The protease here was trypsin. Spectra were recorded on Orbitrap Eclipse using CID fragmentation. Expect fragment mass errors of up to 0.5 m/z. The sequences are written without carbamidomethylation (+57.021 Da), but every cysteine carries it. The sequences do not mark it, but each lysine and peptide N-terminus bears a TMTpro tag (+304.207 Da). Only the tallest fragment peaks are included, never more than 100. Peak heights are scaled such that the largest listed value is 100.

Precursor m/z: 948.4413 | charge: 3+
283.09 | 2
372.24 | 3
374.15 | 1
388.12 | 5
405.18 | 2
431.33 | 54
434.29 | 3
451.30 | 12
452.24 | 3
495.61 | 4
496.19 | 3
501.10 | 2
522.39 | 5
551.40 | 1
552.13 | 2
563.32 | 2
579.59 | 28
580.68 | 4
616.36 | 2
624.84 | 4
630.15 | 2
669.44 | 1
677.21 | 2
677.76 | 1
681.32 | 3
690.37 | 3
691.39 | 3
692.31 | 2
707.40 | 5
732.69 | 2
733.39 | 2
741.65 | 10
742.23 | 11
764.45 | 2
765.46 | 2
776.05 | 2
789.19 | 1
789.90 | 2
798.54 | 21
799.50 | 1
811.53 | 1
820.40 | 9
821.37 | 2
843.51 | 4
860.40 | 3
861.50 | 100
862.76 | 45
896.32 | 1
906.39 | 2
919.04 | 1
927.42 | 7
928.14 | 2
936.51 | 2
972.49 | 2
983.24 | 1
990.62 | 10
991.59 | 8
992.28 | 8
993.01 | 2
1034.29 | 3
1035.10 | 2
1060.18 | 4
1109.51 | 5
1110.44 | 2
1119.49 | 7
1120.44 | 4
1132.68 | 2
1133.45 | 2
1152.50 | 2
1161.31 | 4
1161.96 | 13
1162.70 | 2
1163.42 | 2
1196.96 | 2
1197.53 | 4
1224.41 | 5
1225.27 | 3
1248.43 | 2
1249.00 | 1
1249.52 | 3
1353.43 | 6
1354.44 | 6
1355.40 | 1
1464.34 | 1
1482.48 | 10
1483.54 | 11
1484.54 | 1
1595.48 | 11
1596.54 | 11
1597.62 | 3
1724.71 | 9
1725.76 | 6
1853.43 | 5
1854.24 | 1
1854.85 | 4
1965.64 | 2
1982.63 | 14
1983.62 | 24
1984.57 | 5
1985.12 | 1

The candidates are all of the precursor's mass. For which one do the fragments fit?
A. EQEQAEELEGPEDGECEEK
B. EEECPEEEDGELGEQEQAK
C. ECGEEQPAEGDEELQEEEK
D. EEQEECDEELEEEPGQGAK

D, sequence EEQEECDEELEEEPGQGAK.

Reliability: 0.99
Assigned peaks: y(6)^2 = 431.33, y(1) = 451.30, y(1) M+1 = 452.24, y(2) = 522.39, b(2) = 563.32, y(3) = 579.59, y(3) M+1 = 580.68, y(9)^2 = 624.84, y(10)^2 = 681.32, y(4)-NH3 = 690.37, b(3) = 691.39, y(4) = 707.40, b(9)^2 = 742.23, b(10)^2 = 798.54, b(4) = 820.40, b(4) M+1 = 821.37, y(6)-H2O = 843.51, y(6) = 861.50, b(11)^2 = 862.76, b(12)^2 = 927.42, y(7) = 990.62, b(13)^2 = 992.28, b(6) = 1109.51, b(6) M+1 = 1110.44, y(8) = 1119.49, y(8) M+1 = 1120.44, b(17)^2 = 1161.96, b(7) = 1224.41, b(7) M+1 = 1225.27, b(8) = 1353.43, b(9) = 1482.48, b(9) M+1 = 1483.54, b(10) = 1595.48, b(10) M+1 = 1596.54, b(11) = 1724.71, b(11) M+1 = 1725.76, b(13) = 1982.63